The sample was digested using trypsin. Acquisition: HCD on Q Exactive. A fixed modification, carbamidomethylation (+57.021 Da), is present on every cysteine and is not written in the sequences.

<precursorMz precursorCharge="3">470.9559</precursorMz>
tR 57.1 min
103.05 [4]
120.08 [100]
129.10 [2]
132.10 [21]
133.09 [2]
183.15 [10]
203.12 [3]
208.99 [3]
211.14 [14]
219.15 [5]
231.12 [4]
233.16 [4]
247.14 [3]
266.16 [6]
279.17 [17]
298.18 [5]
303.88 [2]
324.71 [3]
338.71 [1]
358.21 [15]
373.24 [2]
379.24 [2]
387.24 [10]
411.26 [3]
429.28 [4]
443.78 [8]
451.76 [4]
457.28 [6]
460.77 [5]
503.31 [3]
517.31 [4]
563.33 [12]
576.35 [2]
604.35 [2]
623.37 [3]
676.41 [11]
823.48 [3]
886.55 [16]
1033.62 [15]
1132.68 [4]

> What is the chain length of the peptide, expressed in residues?
Residues: 12.

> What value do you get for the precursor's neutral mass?
(m/z − 1.00728) × 3 = 1409.846 Da.

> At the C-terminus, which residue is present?
It is leucine or isoleucine (L/I).

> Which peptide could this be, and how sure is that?
KHPSLIPLFVFI
Confidence: 99%

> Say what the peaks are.
132.10 (y1), 279.17 (y2), 266.16 (b2), 563.33 (b5), 676.41 (b6), 338.71 (b6^2), 387.24 (b7^2), 886.55 (b8), 443.78 (b8^2), 1033.62 (b9), 517.31 (b9^2), 1132.68 (b10), 183.15 (int IP-CO), 211.14 (int IP), 219.15 (int FV-CO), 247.14 (int FV), 298.18 (int PSL), 358.21 (int PLF), 411.26 (int PSLI), 457.28 (int PLFV), 604.35 (int PLFVF), 120.08 (Imm-F)

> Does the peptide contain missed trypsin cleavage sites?
1 altogether: after K1.

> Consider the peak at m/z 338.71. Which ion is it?
m/z: 338.71 | Ion: b6^2 | Description: the first 6 residues (KHPSLI), charge 2+

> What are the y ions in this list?
y1 and y2.